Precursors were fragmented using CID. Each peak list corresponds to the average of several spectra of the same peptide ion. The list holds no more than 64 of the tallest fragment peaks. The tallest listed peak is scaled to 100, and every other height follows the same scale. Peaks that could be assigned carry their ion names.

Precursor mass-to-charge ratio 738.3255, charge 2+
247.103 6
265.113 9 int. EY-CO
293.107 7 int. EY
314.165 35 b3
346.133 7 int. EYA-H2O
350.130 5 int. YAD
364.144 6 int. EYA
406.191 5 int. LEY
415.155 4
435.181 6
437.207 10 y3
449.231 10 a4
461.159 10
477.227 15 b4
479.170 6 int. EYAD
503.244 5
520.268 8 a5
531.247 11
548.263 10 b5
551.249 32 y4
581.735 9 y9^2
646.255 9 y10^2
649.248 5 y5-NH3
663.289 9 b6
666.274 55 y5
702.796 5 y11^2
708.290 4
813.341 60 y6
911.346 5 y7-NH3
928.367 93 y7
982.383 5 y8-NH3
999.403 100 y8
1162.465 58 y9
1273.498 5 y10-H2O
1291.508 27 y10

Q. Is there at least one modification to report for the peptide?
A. Negative.

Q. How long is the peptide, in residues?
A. Its length is 12 residues.

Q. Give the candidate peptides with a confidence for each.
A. ALEYADFDNFDR (confidence 0.99)

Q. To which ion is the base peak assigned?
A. m/z 999.403 = y8; the last 8 residues (ADFDNFDR), charge 1+.

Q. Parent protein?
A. 2,3-bisphosphoglycerate-independent phosphoglycerate mutase (P30792), residues 296 to 307.

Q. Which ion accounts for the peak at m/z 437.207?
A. At m/z 437.207: y3, corresponding to the last 3 residues (FDR), charge 1+.